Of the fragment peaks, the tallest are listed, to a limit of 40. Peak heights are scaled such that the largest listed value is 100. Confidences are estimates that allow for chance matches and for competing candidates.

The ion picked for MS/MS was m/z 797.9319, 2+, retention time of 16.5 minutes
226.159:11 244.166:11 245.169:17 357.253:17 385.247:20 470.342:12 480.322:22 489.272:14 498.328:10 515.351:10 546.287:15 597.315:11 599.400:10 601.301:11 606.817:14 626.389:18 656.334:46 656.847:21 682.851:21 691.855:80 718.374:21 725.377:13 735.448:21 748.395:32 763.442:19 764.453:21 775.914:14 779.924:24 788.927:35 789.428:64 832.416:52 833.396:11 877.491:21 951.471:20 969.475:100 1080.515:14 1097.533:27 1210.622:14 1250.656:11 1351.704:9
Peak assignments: 244.166 [y2 +PK], 489.272 [y5 +SGT], 546.287 [y6 +G], 718.374 [y8 +TA], 832.416 [y9 +N], 969.475 [y10 +H], 1097.533 [y11 +Q], 1210.622 [y12 +I], 656.334 [y13++ +T], 691.855 [y14++ +A], 748.395 [y15++ +L], 385.247 [b4], 498.328 [b5 +I], 626.389 [b6 +Q], 763.442 [b7 +H], 877.491 [b8 +N], 597.315 [b12++], 1250.656 [b13 +G], 1351.704 [b14 +T], 951.471 [y10-H2O], 1080.515 [y11-NH3], 682.851 [y14-H2O++], 480.322 [b5-H2O], 735.448 [a7], 788.927 [p-H2O++], 789.428 [p-NH3++]
Proposed sequence: VLATIQHNTAGSGTPK
Confidence in the match: 99%
Modifications: none; Intensity explained: 78%; Backbone bonds with an ion: 13 of 15; Neutral mass: 1593.849 Da; Order not fixed by the main ion series: T9-A10, P15-K16

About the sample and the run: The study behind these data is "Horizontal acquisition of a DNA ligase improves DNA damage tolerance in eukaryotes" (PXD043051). The sample material stems from Adineta vaga. The sample: material: whole animal soluble protein extract. Digestion was done with trypsin. Instrument | timsTOF Pro.